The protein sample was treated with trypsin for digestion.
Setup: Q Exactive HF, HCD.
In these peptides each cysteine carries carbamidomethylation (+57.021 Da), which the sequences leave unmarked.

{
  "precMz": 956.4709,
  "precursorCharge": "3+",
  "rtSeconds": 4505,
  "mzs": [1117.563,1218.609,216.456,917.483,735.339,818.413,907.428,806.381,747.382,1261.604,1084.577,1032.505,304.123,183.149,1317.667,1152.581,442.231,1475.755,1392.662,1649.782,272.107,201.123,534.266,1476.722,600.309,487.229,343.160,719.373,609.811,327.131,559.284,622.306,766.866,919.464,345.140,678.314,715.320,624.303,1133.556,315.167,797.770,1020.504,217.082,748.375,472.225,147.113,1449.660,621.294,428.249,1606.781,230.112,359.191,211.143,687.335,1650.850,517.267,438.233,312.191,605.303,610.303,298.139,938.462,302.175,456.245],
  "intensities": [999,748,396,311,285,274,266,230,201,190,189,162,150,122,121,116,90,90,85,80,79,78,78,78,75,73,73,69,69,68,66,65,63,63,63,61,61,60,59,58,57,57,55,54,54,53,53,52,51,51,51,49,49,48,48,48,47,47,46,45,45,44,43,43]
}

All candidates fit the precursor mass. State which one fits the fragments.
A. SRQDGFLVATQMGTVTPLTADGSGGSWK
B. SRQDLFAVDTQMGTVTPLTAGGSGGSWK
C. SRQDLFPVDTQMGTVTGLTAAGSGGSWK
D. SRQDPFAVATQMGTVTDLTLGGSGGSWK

Choice B, SRQDLFAVDTQMGTVTPLTAGGSGGSWK.

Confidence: high, 99%
Peak assignments: y1 = 147.113 | y5 = 534.266 | y6 = 621.294 | y7 = 678.314 | y8 = 735.339 | y9 = 806.381 | y10 = 907.428 | y11 = 1020.504 | y12 = 1117.563 | y12^2 = 559.284 | y13 = 1218.609 | y13^2 = 609.811 | y14 = 1317.667 | y16 = 1475.755 | y17 = 1606.781 | b4 = 487.229 | b5 = 600.309 | b6 = 747.382 | b7 = 818.413 | b8 = 917.483 | b9 = 1032.505 | b10 = 1133.556 | b11 = 1261.604 | b12 = 1392.662 | b13 = 1449.660 | b15 = 1649.782 | b11-H2O^2 = 622.306 | b14-H2O^2 = 766.866 | internal PL-CO = 183.149 | internal TV = 201.123 | internal PL = 211.143 | internal DT = 217.082 | internal TQ = 230.112 | internal TPL = 312.191 | internal DTQ-H2O = 327.131 | internal DTQ = 345.140 | internal GTVT = 359.191